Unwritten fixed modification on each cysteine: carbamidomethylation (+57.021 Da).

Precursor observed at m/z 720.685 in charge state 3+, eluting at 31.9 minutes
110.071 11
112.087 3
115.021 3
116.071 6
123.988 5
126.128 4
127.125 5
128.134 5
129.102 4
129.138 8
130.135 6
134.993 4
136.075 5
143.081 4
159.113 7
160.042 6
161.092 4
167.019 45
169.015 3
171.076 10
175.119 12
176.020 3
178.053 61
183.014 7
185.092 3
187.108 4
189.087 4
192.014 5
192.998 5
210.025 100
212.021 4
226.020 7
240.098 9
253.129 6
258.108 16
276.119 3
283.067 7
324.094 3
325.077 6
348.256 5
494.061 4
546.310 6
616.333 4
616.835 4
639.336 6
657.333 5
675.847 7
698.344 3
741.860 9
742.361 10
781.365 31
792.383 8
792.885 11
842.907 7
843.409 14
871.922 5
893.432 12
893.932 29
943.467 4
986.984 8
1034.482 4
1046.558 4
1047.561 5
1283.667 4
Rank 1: STSVTTTSSASVTTTSN(deam)ASGRR (very likely, 85%)
PTMs: deamidation on N17
Matched intensity: 20%
Bond coverage: 9 of 21
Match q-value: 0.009
Measured neutral mass: 2159.033 Da
Residues the ladder does not order: S1-T2, S9-N17, A18-R21
Annotated peaks:
immonium R-NH3 112.087
a2 161.092
b2-H2O 171.076
y1 175.119
b2 189.087
b3-H2O 258.108
b3 276.119
y5 546.310
y14^2 698.344
y15^2 741.860
y15^2 M+1 742.361
y16^2 792.383
y16^2 M+1 792.885
y17^2 842.907
y18^2 893.432
y10-NH3 1034.482

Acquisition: Species in the dataset: Acyrthosiphon pisum and Mus musculus. Sample details: material: tissue membrane protein fraction (pooled TMT mix of six tissues); tmt channels: kidney, heart, brain, liver, brown adipose tissue, white adipose tissue (2 replicates each), tissue mixture; extract: SDC-ACE enriched de-palmitoylated peptides; method: TMTpro labelling, high pH RP fractionation, Orbitrap Exploris 480, HCD; fraction: high pH fraction 01. The digestion used trypsin. The method of fragmentation was HCD.